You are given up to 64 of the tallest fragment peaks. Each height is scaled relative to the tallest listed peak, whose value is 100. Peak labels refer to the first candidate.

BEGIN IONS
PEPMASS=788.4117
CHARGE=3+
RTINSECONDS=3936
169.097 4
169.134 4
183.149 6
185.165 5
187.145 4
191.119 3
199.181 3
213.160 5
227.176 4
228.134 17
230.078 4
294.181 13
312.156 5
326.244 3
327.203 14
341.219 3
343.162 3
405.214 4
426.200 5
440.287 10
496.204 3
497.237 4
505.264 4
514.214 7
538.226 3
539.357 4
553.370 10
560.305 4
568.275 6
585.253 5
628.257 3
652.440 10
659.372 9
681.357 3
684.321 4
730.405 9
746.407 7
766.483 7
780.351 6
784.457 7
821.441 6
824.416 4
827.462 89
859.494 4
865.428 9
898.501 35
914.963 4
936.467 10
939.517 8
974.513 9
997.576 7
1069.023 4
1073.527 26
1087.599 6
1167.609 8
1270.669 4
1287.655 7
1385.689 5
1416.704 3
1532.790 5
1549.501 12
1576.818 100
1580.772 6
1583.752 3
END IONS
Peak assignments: 1073.53 -> y9; 294.18 -> y2; 936.47 -> y8; 784.46 -> b7; 1287.66 -> y11; 746.41 -> y6-18; 821.44 -> y7; 405.21 -> y3-18; 1416.70 -> y12
Leading candidate: KVTLDNLYETIHDGEVLEFK - fairly high, 90%
Theoretical neutral mass: 2362.2056 Da; Matched intensity: 14%; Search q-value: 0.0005; Measured neutral mass: 2362.213 Da; Residues the ladder does not order: K1-L7, T10-I11, G14-E18, F19-K20

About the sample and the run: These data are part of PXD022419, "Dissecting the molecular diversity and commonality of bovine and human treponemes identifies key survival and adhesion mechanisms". The sample: organism: Treponema phagedenis; material: cell pellet. Proteolysis: trypsin. Spectra from Q Exactive.